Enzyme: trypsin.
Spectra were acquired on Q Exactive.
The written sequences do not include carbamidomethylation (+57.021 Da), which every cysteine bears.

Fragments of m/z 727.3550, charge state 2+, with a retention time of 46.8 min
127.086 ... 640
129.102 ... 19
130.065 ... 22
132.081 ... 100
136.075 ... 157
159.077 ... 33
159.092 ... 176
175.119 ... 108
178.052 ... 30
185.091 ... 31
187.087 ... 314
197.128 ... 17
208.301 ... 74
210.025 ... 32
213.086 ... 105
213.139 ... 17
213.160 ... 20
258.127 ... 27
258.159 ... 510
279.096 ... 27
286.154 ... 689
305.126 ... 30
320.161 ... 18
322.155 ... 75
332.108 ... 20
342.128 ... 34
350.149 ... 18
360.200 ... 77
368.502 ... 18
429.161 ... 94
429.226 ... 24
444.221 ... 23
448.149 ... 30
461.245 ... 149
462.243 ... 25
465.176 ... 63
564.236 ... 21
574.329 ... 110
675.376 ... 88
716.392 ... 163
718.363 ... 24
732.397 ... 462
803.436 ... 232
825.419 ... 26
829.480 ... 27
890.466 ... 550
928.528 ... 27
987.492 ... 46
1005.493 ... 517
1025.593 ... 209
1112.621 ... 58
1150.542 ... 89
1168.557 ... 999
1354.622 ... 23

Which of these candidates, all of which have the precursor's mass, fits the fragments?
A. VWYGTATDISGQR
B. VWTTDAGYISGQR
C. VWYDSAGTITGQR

Best fit: C
Number of matched b and y ions: 6 for A, 5 for B and 11 for C.

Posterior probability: 99%
Assigned peaks:
175.119 y1
360.200 y3
461.245 y4
574.329 y5
675.376 y6
732.397 y7
803.436 y8
890.466 y9
1005.493 y10
1168.557 y11
286.154 b2
444.221 y4-NH3
987.492 y10-H2O
1150.542 y11-H2O
258.159 a2
159.077 int SA
279.096 int YD
322.155 int WY-CO
350.149 int WY
465.176 int WYD
136.075 immonium Y
159.092 immonium W